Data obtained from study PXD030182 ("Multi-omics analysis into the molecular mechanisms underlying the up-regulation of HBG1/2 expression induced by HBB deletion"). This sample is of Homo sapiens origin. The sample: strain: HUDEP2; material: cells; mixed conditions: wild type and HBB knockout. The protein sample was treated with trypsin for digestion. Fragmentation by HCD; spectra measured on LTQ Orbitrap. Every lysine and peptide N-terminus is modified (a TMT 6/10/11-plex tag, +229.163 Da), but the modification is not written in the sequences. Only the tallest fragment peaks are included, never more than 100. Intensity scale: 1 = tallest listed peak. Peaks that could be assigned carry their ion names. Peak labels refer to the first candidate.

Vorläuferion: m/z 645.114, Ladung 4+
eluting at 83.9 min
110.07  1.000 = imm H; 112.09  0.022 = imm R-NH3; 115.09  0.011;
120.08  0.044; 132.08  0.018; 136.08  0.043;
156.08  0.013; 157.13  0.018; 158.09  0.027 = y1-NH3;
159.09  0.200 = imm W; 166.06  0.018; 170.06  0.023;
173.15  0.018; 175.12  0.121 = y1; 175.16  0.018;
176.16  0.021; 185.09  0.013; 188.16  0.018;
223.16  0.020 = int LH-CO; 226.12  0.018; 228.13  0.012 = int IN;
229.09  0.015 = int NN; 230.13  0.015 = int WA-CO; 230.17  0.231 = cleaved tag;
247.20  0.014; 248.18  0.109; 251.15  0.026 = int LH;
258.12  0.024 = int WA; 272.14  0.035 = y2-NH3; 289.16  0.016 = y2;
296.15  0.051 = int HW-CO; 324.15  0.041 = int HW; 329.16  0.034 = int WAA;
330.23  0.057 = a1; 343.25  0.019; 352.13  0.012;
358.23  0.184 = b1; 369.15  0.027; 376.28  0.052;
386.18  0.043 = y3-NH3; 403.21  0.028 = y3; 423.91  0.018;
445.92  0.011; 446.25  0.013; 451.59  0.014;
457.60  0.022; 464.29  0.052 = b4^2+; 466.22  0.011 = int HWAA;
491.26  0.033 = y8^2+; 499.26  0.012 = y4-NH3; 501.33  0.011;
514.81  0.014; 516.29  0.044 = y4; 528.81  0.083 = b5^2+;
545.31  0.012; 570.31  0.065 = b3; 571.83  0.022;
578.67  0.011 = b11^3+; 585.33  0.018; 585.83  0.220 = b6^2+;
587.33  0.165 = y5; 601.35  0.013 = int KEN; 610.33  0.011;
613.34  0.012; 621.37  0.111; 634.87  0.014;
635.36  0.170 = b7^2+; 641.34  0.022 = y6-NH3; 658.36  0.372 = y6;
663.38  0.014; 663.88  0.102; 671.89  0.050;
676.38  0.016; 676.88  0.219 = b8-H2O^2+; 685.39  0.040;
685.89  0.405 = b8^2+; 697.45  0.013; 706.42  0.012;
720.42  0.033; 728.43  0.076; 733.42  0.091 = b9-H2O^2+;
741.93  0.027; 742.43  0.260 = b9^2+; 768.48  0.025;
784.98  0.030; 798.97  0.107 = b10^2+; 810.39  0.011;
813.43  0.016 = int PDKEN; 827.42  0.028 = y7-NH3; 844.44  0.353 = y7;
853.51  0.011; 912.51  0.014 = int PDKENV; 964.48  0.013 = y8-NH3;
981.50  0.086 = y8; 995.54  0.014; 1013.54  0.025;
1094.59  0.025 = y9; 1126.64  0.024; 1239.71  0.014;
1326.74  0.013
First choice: QPDKENVTLLHWAAINNR
Est. probability: 99%
Modified residues: only the fixed ones; Molecular formula: C109[13C]8H187N31[15N]2O32; Theoretical neutral mass: 2576.4229 Da; Matched intensity: 79%; Bond coverage: 16 of 17; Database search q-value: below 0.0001; Source protein: Palmitoyltransferase ZDHHC17 (ZDHHC17, Q8IUH5); Stretches of unproven order: P2-D3